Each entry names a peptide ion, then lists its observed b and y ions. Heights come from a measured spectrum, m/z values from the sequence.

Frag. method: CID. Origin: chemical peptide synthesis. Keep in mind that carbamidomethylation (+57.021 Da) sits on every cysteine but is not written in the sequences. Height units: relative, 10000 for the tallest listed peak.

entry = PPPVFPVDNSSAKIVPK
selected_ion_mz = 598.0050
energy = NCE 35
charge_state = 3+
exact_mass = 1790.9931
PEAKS
172.12 <21> [y3++]
195.11 <325> [b2]
244.17 <2129> [y2]
292.17 <51> [b3]
328.23 <178> [y6++]
343.23 <460> [y3]
371.74 <458> [y7++]
391.23 <604> [b4]
415.26 <496> [y8++]
456.32 <671> [y4]
472.28 <1920> [y9++]
529.80 <613> [y10++]
538.30 <2247> [b5]
579.33 <2717> [y11++]
584.41 <1047> [y5]
627.86 <2260> [y12++]
635.36 <368> [b6]
655.45 <603> [y6]
701.39 <4895> [y13++]
725.39 <1828> [b14++]
734.42 <854> [b7]
742.48 <1058> [y7]
750.92 <698> [y14++]
774.92 <4671> [b15++]
799.45 <10000> [y15++]
823.45 <899> [b16++]
829.51 <476> [y8]
847.98 <3225> [y16++]
849.45 <1691> [b8]
943.56 <315> [y9]
963.49 <223> [b9]
1050.53 <360> [b10]
1058.58 <499> [y10]
1137.56 <43> [b11]
1157.65 <42> [y11]
1208.59 <285> [b12]
1254.71 <208> [y12]
1336.69 <56> [b13]
1401.77 <19> [y13]
//

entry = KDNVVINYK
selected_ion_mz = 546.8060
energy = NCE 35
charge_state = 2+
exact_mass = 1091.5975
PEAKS
229.12 <98> [b4++]
244.13 <1458> [b2]
269.16 <87> [y4++]
310.18 <3201> [y2]
318.69 <75> [y5++]
335.20 <14> [b6++]
358.17 <367> [b3]
368.22 <62> [y6++]
392.22 <130> [b7++]
424.22 <5874> [y3]
425.25 <662> [y7++]
457.24 <1947> [b4]
537.30 <6475> [y4]
556.31 <1770> [b5]
636.37 <7148> [y5]
669.39 <4270> [b6]
735.44 <1715> [y6]
783.44 <3130> [b7]
849.48 <4026> [y7]
946.50 <2930> [b8]
964.51 <10000> [y8]
//

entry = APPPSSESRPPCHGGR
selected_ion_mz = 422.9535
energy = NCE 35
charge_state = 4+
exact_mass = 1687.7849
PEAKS
169.10 <331> [b2]
175.12 <4> [y1]
213.61 <8> [y4++]
228.44 <2> [y6+++]
232.14 <1> [y2]
266.15 <41> [b3]
289.16 <21> [y3]
293.63 <1> [y5++]
341.83 <189> [y9+++]
342.16 <189> [y6++]
363.20 <6> [b4]
384.85 <15> [y10+++]
390.68 <17> [y7++]
413.86 <89> [y11+++]
426.22 <1> [y4]
442.87 <5> [y12+++]
450.23 <5> [b5]
455.22 <2> [b9++]
467.55 <21> [b13+++]
468.73 <10> [y8++]
503.75 <5> [b10++]
507.57 <10000> [y14+++]
512.25 <54> [y9++]
537.27 <7> [b6]
539.92 <177> [y15+++]
552.28 <3> [b11++]
576.77 <24> [y10++]
586.25 <7> [y5]
632.29 <8> [b12++]
663.80 <22> [y12++]
666.31 <30> [b7]
683.30 <4> [y6]
700.82 <1> [b13++]
712.33 <17> [y13++]
757.84 <1> [b15++]
760.85 <1> [y14++]
780.36 <1> [y7]
//

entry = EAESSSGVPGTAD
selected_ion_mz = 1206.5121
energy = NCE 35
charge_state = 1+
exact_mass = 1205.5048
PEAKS
363.15 <27> [y4]
417.16 <33> [b4]
460.20 <10000> [y5]
504.19 <16> [b5]
559.27 <270> [y6]
591.23 <42> [b6]
616.29 <228> [y7]
648.25 <211> [b7]
703.33 <321> [y8]
747.32 <3958> [b8]
790.36 <220> [y9]
844.37 <121> [b9]
877.39 <368> [y10]
901.39 <305> [b10]
1002.44 <1965> [b11]
1006.43 <186> [y11]
1073.47 <2759> [b12]
1077.47 <21> [y12]
//